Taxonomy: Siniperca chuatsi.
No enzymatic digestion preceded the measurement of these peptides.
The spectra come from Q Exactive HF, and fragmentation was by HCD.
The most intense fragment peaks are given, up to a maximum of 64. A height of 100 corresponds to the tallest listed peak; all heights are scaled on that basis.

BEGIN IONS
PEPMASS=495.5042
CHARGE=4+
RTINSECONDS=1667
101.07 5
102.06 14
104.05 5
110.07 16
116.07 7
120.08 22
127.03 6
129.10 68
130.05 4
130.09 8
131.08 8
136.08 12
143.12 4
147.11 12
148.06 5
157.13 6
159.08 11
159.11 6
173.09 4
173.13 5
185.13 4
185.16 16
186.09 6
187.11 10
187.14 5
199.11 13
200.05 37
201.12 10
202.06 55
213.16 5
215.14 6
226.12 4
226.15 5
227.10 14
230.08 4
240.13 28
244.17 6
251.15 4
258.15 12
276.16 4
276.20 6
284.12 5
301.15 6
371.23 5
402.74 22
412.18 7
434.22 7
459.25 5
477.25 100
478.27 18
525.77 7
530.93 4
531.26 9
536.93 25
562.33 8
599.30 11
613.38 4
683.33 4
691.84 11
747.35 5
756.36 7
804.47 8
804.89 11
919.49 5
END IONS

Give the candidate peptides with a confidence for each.
ASVIPEGQFMDNKKASEK (prob. 99%)

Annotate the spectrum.
129.10 is y1-H2O+ | 240.13 is b3-H2O+ | 536.93 is y14+++ | 120.08 is immonium F | 402.74 is y7++ | 102.06 is immonium E | 258.15 is b3+ | 147.11 is y1+ | 804.89 is y14++ | 159.08 is b2+ | 691.84 is y12++ | 599.30 is y10++ | 562.33 is y5+ | 131.08 is a2+ | 130.09 is y1-NH3+ | 804.47 is y7+ | 412.18 is int. PEGQ | 756.36 is y13++ | 525.77 is y9++ | 434.22 is y4+ | 371.23 is b4+ | 747.35 is y13-H2O++ | 101.07 is immonium Q | 104.05 is immonium M | 919.49 is y8+ | 173.09 is y3-H2O++ | 276.16 is y2+ | 683.33 is y12-NH3++

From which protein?
Fast skeletal muscle myosin heavy chain isoform 2 (G0YU49), residues 730 to 747 (not unique: other genes encoding it, 4).

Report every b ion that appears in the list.
b2, b3 and b4.

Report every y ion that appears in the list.
y1, y2, y4, y5, y7, y8, y9, y10, y12, y13 and y14.

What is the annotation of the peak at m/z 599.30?
m/z 599.30: y10++, the last 10 residues (FMDNKKASEK), charge 2+.